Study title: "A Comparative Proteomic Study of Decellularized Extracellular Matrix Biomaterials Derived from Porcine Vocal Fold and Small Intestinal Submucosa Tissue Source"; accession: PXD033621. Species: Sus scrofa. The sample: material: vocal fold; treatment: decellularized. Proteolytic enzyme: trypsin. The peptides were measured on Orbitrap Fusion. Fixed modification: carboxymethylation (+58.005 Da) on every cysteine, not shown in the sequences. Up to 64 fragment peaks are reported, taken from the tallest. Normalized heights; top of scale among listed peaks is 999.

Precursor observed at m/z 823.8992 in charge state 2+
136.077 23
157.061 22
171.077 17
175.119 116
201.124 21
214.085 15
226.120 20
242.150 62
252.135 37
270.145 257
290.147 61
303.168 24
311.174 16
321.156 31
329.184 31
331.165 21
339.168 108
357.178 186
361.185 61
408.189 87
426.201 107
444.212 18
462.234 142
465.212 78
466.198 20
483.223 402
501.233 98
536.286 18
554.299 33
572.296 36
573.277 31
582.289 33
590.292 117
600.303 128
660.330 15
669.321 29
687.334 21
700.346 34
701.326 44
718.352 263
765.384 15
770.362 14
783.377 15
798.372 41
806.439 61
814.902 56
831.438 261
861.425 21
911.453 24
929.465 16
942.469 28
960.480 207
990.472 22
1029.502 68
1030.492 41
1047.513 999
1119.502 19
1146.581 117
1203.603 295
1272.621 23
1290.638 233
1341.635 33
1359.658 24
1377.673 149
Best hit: [Formyl]-QLSSGVSEIQQTADR
Posterior probability: 0.90
PTMs: formylation on the N-terminus
Precursor error: -4.2 ppm
Bonds covered: 14 of 14
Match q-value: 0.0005
Peak annotations: 1047.513 -> y9, 483.223 -> b5-H2O, 1203.603 -> y11, 718.352 -> y6, 831.438 -> y7, 270.145 -> b2, 1290.638 -> y12, 960.480 -> y8, 357.178 -> b3, 1377.673 -> y13, 462.234 -> y4, 600.303 -> b6, 1146.581 -> y10, 590.292 -> y5, 175.119 -> y1, 339.168 -> b3-H2O, 426.201 -> b4-H2O, 501.233 -> b5, 1029.502 -> y9-H2O, 242.150 -> a2, 361.185 -> y3, 290.147 -> y2, 814.902 -> precursor-H2O^2, 701.326 -> y6-NH3, 798.372 -> b8-H2O, 1030.492 -> y9-NH3, 252.135 -> b2-H2O, 700.346 -> y6-H2O, 582.289 -> b6-H2O, 329.184 -> a3, 669.321 -> b7-H2O, 942.469 -> y8-H2O, 1359.658 -> y13-H2O, 911.453 -> b9-H2O, 1272.621 -> y12-H2O, 157.061 -> b1, 331.165 -> SSGV internal, 687.334 -> b7, 201.124 -> LS internal, 444.212 -> b4, 929.465 -> b9